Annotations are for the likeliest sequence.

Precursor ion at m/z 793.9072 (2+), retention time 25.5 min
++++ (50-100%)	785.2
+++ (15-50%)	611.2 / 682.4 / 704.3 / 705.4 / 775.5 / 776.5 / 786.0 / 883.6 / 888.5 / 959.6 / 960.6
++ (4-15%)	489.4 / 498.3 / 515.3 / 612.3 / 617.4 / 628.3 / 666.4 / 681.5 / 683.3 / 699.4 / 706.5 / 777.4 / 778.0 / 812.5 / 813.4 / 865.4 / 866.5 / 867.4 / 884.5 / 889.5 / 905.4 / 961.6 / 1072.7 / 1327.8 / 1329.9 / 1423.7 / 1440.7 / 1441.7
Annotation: 489.4 [y4] | 498.3 [b4-NH3] | 515.3 [b4] | 611.2 [b5-NH3] | 612.3 [b5-NH3 isotope] | 617.4 [y5] | 628.3 [b5] | 681.5 [b6-H2O] | 682.4 [b6-NH3] | 683.3 [b6-NH3 isotope] | 699.4 [b6] | 704.3 [y6] | 705.4 [y6 isotope] | 775.5 [y7] | 785.2 [prec-H2O²⁺] | 812.5 [b7] | 813.4 [b7 isotope] | 865.4 [b8-H2O] | 866.5 [b8-NH3] | 867.4 [b8-NH3 isotope] | 883.6 [b8] | 884.5 [b8 isotope] | 888.5 [y8] | 889.5 [y8 isotope] | 959.6 [y9] | 960.6 [y9 isotope] | 1072.7 [y10] | 1327.8 [b12] | 1329.9 [y12] | 1423.7 [b13-NH3] | 1440.7 [b13]
Assignment: QEQEIALASQNDIK
Confidence: secure
Calculated mass: 1585.7948 Da
Precursor mass error: +3.2 ppm
Cleavages seen: 10 of 13
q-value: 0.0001
Precursor neutral mass: 1585.800 Da

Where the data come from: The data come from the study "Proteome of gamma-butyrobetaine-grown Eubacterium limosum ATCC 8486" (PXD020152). The analysed material came from Eubacterium limosum. Sample conditions: strain: ATCC 8486; genome: CP019962.1; material: cells; treatment: gamma-butyrobetaine as growth substrate; dose: 50 mM; medium: defined anaerobic low salt medium. Proteins were cut into peptides with trypsin. Source instrument: Orbitrap Fusion. Low-resolution MS/MS; allow 0.5 m/z on fragment masses.